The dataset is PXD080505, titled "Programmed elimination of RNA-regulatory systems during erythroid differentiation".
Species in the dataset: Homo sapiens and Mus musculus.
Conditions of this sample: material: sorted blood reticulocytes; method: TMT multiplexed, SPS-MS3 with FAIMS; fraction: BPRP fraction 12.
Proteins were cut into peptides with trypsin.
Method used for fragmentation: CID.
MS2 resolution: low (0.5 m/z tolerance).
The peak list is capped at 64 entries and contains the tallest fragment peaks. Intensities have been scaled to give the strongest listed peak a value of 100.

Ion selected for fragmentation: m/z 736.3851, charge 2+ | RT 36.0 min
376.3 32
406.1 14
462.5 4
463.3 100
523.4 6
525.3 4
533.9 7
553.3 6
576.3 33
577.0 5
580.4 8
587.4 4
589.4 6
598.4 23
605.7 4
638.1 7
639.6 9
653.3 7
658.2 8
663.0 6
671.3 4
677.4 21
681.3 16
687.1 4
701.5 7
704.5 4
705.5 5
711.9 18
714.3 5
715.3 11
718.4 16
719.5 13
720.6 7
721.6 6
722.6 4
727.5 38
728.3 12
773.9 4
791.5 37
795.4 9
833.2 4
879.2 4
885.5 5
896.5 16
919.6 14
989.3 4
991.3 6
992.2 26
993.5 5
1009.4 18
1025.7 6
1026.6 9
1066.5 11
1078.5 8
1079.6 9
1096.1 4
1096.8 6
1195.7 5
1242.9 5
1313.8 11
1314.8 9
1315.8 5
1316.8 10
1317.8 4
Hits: {"FEEFQNTLSK[TMT6plex]": "almost certain, 99%"}
PTMs: a TMT 6/10/11-plex tag on K10; Monoisotopic mass: 1470.7557 Da; Error: -0.1 ppm; Backbone bonds with an ion: 9 of 9; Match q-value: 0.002
Matched peaks:
mz,ion
376.3,y1
406.1,b3
463.3,y2
525.3,a4
533.9,y7++
553.3,b4
576.3,y3
598.4,y8++
653.3,a5
663.0,y9++
677.4,y4
681.3,b5
727.5,precursor-H2O++
791.5,y5
795.4,b6
896.5,b7
919.6,y6
1009.4,b8
1066.5,y7
1078.5,b9-H2O
1195.7,y8